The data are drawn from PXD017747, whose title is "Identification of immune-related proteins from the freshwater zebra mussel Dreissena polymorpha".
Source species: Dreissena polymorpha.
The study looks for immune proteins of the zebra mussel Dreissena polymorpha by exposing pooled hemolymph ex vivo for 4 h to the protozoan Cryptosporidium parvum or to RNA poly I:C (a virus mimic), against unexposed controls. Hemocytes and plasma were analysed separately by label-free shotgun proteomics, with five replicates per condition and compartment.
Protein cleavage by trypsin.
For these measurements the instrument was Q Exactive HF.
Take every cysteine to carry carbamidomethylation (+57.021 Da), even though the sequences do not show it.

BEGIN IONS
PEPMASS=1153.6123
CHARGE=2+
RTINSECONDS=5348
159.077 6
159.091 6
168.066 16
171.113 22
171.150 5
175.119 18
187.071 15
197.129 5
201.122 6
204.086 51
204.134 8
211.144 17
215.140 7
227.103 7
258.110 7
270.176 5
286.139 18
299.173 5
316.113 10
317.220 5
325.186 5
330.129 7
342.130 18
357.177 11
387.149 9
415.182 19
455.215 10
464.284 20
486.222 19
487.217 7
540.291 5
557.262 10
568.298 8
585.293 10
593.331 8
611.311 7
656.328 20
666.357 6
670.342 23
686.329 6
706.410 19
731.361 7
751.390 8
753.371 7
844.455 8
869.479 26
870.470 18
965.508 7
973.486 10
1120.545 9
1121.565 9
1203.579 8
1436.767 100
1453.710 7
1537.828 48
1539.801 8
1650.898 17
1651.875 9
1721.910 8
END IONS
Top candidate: AVVGEEALTPEDLLYLEFLGK
How sure: 99%
Modifications: none
Molecular formula: C107H168N22O34
Precursor error: +0.3 ppm
Explained intensity: 61%
Cleavages seen: 12 of 20
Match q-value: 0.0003
From protein: Vacuolar proton pump subunit B (DPMN_165853, A0A9D4EXM6)
Protein's organism: Dreissena polymorpha
Order not fixed by the main ion series: A1-V2, G4-E6, P10-L14, G20-K21
Interpreted peaks:
159.08,GE-CO internal
171.11,b2
187.07,GE internal
197.13,LT-H2O internal
204.13,y2
215.14,LT internal
227.10,PE internal
270.18,b3
286.14,VGE internal
316.11,GEE internal
317.22,y3
330.13,EEA internal
342.13,PED internal
387.15,GEEA internal
415.18,VGEE internal
455.22,PEDL internal
464.28,y4
568.30,PEDLL internal
585.29,b6
593.33,y5
656.33,b7
706.41,y6
731.36,PEDLLY internal
751.39,b8-H2O
869.48,y7
870.47,b9
1436.77,y12
1537.83,y13
1650.90,y14
1721.91,y15